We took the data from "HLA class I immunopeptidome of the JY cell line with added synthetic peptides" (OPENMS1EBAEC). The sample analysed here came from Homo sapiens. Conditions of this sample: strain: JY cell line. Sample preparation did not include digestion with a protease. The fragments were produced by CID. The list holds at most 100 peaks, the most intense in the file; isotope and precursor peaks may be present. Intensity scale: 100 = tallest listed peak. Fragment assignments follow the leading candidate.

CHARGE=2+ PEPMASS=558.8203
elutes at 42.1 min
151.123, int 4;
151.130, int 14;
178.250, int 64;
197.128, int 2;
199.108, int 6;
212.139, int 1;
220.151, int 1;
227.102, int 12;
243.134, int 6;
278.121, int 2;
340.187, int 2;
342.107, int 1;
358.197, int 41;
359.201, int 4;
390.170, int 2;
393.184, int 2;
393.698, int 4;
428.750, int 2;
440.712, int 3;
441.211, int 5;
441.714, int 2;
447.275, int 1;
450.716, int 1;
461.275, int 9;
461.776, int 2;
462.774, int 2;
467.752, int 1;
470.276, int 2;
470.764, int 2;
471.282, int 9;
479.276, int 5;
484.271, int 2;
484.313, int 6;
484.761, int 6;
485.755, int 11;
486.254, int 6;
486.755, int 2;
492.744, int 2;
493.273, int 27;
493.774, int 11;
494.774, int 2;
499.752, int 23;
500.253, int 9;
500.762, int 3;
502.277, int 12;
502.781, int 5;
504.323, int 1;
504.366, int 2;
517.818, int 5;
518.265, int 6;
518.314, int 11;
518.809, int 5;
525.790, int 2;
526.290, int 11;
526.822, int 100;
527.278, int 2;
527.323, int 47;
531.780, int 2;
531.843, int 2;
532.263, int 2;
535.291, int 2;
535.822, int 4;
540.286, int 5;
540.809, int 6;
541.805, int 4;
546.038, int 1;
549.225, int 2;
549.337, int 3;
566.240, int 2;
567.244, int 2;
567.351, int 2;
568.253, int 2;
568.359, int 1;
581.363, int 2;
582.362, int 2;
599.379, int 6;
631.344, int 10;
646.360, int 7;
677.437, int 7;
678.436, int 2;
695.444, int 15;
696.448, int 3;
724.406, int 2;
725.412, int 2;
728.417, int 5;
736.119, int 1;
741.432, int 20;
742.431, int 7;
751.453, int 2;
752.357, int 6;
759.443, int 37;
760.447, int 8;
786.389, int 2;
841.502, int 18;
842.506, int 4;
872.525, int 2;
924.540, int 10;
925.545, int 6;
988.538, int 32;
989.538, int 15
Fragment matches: b2-CH4SO (212.139); y2-H2O (243.134); y3-H2O (340.187); y3 (358.197); y3 isotope (359.201); int. M(+15.99)LE (390.170); b7++ (428.750); y4 (471.282); b8-H2O++ (484.271); int. LEKL (484.313); b8-NH3++ (484.761); b8++ (493.273); b8++ isotope (493.774); b4 (518.265); parent-CH4SO++ (526.822); parent-CH4SO++ isotope (527.323); y5-H2O (581.363); b5-CH4SO (582.362); y5 (599.379); b5 (646.360); b6-CH4SO (695.444); b6-CH4SO isotope (696.448); y6 (728.417); b6-H2O (741.432); b6-H2O isotope (742.431); b6 (759.443); b6 isotope (760.447); y7 (841.502); y7 isotope (842.506); y8-CH4SO (924.540); y8-CH4SO isotope (925.545); y8 (988.538); y8 isotope (989.538)
Candidate sequences: {"KM(+15.99)LEKLPEL": "near certain"}
Mods: oxidation on M2 | Source protein: ATP-binding cassette sub-family F member 3 (ABCF3, Q9NUQ8) | Order not fixed by the main ion series: none